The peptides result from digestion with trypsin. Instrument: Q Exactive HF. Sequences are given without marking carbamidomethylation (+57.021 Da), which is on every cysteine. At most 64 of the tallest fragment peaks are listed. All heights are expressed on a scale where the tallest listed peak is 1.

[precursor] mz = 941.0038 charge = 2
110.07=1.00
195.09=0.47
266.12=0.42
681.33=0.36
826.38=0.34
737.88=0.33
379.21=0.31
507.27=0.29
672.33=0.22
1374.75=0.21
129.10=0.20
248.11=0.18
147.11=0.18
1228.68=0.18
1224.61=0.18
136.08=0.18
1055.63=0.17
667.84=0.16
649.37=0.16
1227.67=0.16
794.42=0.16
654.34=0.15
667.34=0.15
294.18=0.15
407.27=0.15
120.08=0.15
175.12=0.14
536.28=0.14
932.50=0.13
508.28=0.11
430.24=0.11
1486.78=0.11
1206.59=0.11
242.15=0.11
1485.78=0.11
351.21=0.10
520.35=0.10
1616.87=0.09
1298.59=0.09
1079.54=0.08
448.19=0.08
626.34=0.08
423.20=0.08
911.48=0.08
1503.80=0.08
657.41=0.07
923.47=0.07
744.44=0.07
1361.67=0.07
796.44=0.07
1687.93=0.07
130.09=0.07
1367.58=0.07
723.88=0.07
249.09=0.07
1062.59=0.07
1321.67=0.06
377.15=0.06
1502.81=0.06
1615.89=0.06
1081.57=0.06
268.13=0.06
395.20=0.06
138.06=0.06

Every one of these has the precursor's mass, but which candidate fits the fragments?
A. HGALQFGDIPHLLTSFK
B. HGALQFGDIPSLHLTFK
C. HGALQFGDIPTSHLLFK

Option C, HGALQFGDIPTSHLLFK.

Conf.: 0.99
What each peak is: y1 at 147.11; y2 at 294.18; y3 at 407.27; y4 at 520.35; y5 at 657.41; y6 at 744.44; y9 at 1055.63; y11 at 1227.67; y12 at 1374.75; y13 at 1502.81; y14 at 1615.89; b2 at 195.09; b3 at 266.12; b4 at 379.21; b5 at 507.27; b6 at 654.34; b8 at 826.38; b12 at 1224.61; b13 at 1361.67; b13++ at 681.33; b14++ at 737.88; b15++ at 794.42; y1-H2O at 129.10; y1-NH3 at 130.09; y13-NH3 at 1485.78; b3-H2O at 248.11; b12-H2O at 1206.59; b13-H2O++ at 672.33; a4 at 351.21; a6 at 626.34; parent-NH3++ at 932.50; int. LQ at 242.15; int. PTSH at 423.20; int. QFGD at 448.19; int. PTSHL at 536.28; int. PTSHLL at 649.37; immonium H at 110.07; immonium F at 120.08; y11 M+1 at 1228.68; y13-NH3 M+1 at 1486.78; y13 M+1 at 1503.80